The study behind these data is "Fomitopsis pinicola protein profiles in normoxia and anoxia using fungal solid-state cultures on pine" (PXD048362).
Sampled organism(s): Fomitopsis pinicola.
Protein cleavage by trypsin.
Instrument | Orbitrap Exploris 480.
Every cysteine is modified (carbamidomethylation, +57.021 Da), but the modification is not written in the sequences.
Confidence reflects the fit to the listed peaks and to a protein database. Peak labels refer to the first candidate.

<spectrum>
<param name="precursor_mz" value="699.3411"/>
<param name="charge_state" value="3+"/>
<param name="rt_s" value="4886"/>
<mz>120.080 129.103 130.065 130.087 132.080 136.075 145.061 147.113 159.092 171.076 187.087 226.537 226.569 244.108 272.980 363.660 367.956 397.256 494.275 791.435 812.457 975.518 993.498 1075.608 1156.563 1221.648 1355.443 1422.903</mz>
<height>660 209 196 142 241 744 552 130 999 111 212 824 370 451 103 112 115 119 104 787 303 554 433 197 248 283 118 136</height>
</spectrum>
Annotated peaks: 147.113 y1, 397.256 y3, 812.457 y7, 975.518 y8, 1221.648 y10, 145.061 b2, 129.103 y1-18, 130.087 y1-17, 494.275 y4-17, 120.080 imm F, 136.075 imm Y, 159.092 imm W
Rank 1: SGAWDDSGVFVYSTLNHIK, probability 90%
Formula: C95H138N24O30 | Calculated mass: 2095.0011 Da | Mass error: +0.2 ppm | Explained intensity: 51% | Cleavages seen: 6 of 18 | Observed mass: 2095.001 Da